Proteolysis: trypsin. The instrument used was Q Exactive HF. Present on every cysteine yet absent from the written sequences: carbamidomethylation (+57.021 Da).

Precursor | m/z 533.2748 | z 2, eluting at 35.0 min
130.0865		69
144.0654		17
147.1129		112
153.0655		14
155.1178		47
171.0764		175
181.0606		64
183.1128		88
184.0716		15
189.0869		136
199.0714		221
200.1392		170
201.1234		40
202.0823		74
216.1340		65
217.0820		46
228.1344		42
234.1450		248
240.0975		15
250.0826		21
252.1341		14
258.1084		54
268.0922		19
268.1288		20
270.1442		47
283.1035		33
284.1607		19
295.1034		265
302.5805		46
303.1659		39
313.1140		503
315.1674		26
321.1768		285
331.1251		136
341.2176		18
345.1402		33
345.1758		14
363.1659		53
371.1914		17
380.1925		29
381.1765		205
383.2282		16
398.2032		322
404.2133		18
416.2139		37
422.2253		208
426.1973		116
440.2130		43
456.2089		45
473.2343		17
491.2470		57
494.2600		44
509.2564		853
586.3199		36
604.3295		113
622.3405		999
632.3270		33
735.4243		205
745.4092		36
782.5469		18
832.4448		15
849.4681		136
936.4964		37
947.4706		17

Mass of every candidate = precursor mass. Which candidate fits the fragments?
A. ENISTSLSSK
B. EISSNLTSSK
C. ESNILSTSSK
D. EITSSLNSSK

Chosen: C (ESNILSTSSK).

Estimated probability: 0.99
Peak annotations: 147.1129 [y1 +K] | 234.1450 [y2 +S] | 321.1768 [y3 +S] | 422.2253 [y4 +T] | 509.2564 [y5 +S] | 622.3405 [y6 +L] | 735.4243 [y7 +I] | 849.4681 [y8 +N] | 936.4964 [y9 +S] | 217.0820 [b2 +ES] | 331.1251 [b3 +N] | 130.0865 [y1-NH3] | 216.1340 [y2-H2O] | 303.1659 [y3-H2O] | 404.2133 [y4-H2O] | 491.2470 [y5-H2O] | 604.3295 [y6-H2O] | 832.4448 [y8-NH3] | 199.0714 [b2-H2O] | 313.1140 [b3-H2O] | 426.1973 [b4-H2O] | 189.0869 [a2] | 183.1128 [int. LS-H2O] | 184.0716 [int. SN-H2O] | 200.1392 [int. NI-CO] | 201.1234 [int. LS] | 202.0823 [int. SN] | 228.1344 [int. NI] | 315.1674 [int. SNI] | 341.2176 [int. NIL]